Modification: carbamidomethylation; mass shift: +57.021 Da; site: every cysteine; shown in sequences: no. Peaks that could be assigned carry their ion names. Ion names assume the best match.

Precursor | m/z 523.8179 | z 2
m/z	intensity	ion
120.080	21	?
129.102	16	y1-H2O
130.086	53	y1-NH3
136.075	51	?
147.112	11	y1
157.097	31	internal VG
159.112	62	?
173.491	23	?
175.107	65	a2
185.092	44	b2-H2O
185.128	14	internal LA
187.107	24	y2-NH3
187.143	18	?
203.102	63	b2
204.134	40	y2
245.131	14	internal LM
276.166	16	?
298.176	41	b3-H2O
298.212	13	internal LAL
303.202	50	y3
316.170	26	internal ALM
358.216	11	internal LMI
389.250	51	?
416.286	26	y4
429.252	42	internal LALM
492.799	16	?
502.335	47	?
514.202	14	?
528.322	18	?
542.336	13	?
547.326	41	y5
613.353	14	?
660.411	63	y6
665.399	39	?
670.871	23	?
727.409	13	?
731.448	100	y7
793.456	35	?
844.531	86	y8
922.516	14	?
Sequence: TTLALMIVGK, 99%
Mods: none
Molecular formula: C47H87N11O13S
Calculated mass: 1045.6206 Da
Error: +0.7 ppm
Matched intensity: 64%
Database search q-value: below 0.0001
Observed mass: 1045.621 Da

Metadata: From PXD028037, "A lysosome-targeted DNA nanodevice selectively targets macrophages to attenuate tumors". Organism: Mus musculus. The protease used was trypsin. Spectra from Orbitrap Fusion Lumos, fragmentation method HCD.